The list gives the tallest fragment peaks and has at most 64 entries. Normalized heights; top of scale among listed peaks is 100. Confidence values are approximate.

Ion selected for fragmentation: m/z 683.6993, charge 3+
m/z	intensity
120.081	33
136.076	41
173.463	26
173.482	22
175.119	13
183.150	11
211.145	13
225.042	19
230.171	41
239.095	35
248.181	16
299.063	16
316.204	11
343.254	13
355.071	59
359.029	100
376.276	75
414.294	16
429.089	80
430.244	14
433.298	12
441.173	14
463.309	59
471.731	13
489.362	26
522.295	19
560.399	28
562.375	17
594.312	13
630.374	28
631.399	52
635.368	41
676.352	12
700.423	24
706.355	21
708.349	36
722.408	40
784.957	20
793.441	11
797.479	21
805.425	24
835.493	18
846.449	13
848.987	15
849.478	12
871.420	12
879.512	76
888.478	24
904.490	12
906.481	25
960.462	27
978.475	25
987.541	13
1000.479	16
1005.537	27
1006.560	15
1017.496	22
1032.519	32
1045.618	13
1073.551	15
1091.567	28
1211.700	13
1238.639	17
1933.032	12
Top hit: (tmt)-IAPGYDADLVVFEPASR
Match probability: 90%
Monoisotopic mass: 2048.0781 Da
Error: -1.0 ppm
Explained intensity: 16%
From protein: allantoinase (CHLRE_13g592050v5, A8IWA3)
Species: Chlamydomonas reinhardtii
Measured neutral mass: 2048.076 Da
Labelled peaks: 120.081: immonium F; 136.076: immonium Y; 175.119: y1; 230.171: whole tag; 343.254: b1; 414.294: b2; 430.244: y4; 706.355: y6; 805.425: y7; 846.449: b6; 904.490: y8; 1032.519: b8

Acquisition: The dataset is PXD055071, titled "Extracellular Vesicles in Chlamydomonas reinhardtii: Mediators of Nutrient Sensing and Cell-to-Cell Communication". Sample from Chlamydomonas reinhardtii. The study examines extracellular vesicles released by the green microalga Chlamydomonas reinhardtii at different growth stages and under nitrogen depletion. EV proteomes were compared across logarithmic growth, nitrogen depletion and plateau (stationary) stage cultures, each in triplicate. Experimental condition: material: extracellular vesicles from culture medium. Protease for the digest: trypsin. Spectra were recorded on Orbitrap Fusion using HCD fragmentation.